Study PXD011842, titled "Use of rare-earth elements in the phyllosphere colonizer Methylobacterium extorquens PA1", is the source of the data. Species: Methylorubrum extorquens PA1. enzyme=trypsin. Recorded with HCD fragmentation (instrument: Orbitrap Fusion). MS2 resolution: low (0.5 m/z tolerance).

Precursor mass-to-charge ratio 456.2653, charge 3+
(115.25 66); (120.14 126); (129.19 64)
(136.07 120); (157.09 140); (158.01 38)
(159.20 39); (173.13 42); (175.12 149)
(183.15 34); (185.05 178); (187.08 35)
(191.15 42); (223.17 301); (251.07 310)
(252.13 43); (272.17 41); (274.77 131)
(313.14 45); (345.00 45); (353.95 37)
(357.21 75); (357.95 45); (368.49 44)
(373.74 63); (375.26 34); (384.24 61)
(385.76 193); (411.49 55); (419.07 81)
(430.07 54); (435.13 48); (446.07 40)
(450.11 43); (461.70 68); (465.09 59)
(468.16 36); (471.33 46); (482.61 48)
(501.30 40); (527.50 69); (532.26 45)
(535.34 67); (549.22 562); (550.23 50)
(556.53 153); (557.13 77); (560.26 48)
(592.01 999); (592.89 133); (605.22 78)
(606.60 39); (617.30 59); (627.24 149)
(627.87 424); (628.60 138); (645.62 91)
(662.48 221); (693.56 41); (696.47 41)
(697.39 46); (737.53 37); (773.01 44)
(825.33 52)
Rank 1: IAAGLVEPDRAVR, probability 0.99
Modifications: none | Calculated mass: 1365.7728 Da | Matched intensity: 33% | Backbone bonds with an ion: 8 of 12 | Measured neutral mass: 1365.774 Da | Residues whose order the peaks leave open: V6-E7, P8-D9, R10-V12
Peaks accounted for:
m/z 157.09: a2 or y1-H2O
m/z 175.12: y1
m/z 185.05: b2
m/z 251.07: y4(2+)
m/z 313.14: b4
m/z 357.21: y6(2+)
m/z 471.33: y8(2+)
m/z 501.30: y4
m/z 556.53: y10(2+)
m/z 592.01: y11(2+)
m/z 627.24: y12(2+)